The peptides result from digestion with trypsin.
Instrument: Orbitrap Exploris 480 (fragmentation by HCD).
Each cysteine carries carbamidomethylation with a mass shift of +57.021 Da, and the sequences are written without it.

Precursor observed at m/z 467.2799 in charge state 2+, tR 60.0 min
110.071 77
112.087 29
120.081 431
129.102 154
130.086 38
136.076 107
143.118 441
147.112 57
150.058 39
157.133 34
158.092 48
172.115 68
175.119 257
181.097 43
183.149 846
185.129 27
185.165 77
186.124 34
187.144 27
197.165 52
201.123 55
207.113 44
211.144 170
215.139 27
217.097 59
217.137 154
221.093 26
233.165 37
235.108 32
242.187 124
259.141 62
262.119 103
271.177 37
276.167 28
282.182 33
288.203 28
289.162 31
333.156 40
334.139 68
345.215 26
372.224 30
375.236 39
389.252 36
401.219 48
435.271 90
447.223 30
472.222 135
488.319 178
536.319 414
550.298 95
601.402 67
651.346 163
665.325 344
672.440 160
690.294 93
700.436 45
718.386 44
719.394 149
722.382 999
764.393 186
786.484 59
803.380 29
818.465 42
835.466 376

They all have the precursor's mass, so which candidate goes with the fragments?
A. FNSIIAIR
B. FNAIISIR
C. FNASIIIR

B, that is, FNAIISIR. Counting the matched b and y ions gives 5 for A, 9 for B and 7 for C.

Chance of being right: 0.99
Explained peaks:
Imm-F: 120.081
y1: 175.119
y4: 488.319
y6: 672.440
b2: 262.119
y5: 601.402
y7: 786.484
y1-NH3: 158.092
b3: 333.156
y3: 375.236
y2-NH3: 271.177
Imm-R-NH3: 112.087
y2: 288.203